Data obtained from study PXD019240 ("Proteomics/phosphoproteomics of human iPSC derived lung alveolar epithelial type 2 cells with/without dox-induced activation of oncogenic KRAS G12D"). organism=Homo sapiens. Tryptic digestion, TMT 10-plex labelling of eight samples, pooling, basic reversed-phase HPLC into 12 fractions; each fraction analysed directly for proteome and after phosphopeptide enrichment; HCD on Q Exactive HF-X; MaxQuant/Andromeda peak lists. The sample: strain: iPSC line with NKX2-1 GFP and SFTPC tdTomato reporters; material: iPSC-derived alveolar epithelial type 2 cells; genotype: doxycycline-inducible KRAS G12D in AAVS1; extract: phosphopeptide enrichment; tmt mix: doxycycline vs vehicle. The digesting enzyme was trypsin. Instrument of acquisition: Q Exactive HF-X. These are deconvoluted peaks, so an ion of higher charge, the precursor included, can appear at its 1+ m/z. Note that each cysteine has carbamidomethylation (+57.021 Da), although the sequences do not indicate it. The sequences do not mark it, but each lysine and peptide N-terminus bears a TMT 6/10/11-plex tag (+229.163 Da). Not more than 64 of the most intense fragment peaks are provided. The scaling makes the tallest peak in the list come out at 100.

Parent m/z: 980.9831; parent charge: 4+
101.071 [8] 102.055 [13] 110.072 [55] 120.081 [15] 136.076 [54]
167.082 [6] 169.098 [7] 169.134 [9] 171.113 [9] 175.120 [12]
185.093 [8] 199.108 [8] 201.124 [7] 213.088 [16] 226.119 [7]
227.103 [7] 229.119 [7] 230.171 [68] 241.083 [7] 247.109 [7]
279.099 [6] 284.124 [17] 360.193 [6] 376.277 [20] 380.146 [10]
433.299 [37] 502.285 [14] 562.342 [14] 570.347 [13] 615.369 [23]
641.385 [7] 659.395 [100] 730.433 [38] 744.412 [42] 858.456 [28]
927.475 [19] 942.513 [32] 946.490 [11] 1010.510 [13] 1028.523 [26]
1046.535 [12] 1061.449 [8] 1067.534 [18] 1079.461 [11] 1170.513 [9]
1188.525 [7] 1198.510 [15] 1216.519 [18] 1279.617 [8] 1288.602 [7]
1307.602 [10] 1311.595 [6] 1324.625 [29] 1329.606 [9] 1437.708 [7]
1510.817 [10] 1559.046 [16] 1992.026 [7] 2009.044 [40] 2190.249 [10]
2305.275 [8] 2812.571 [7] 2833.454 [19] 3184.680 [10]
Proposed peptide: ASNLENSTYDLYTIPKDADS[Phospho]QNPDAPEGK
ID confidence: 80%
Other candidates: ASNLENSTYDLYT[Phospho]IPKDADSQNPDAPEGK, probability 10%; ASNLENSTYDLY[Phospho]TIPKDADSQNPDAPEGK, probability 5%
The peaks do not settle the modification site.
From protein: Coatomer subunit alpha (COPA, P53621)
Location: 383-411
Organism: Homo sapiens
Fragment matches (best match):
101.071 [8] [Imm-Q] 102.055 [13] [Imm-E] 110.072 [55] [?] 120.081 [15] [?] 136.076 [54] [Imm-Y]
167.082 [6] [?] 169.098 [7] [int. AP] 169.134 [9] [?] 171.113 [9] [?] 175.120 [12] [?]
185.093 [8] [int. PD-CO] 199.108 [8] [int. PE-CO] 201.124 [7] [int. DL-CO] 213.088 [16] [int. PD] 226.119 [7] [?]
227.103 [7] [int. PE] 229.119 [7] [int. DL] 230.171 [68] [cleaved tag] 241.083 [7] [?] 247.109 [7] [?]
279.099 [6] [int. YD] 284.124 [17] [int. PDA] 360.193 [6] [?] 376.277 [20] [y1] 380.146 [10] [int. TYD]
433.299 [37] [y2] 502.285 [14] [b3] 562.342 [14] [y3] 570.347 [13] [int. PKD] 615.369 [23] [b4]
641.385 [7] [y4-H2O] 659.395 [100] [y4] 730.433 [38] [y5] 744.412 [42] [b5] 858.456 [28] [b6]
927.475 [19] [b7-H2O] 942.513 [32] [y7] 946.490 [11] [?] 1010.510 [13] [?] 1028.523 [26] [b8-H2O]
1046.535 [12] [b8] 1061.449 [8] [?] 1067.534 [18] [?] 1079.461 [11] [?] 1170.513 [9] [?]
1188.525 [7] [?] 1198.510 [15] [?] 1216.519 [18] [?] 1279.617 [8] [?] 1288.602 [7] [?]
1307.602 [10] [b10-NH3] 1311.595 [6] [?] 1324.625 [29] [b10] 1329.606 [9] [?] 1437.708 [7] [b11]
1510.817 [10] [?] 1559.046 [16] [?] 1992.026 [7] [?] 2009.044 [40] [y15-H3PO4] 2190.249 [10] [?]
2305.275 [8] [?] 2812.571 [7] [?] 2833.454 [19] [?] 3184.680 [10] [?]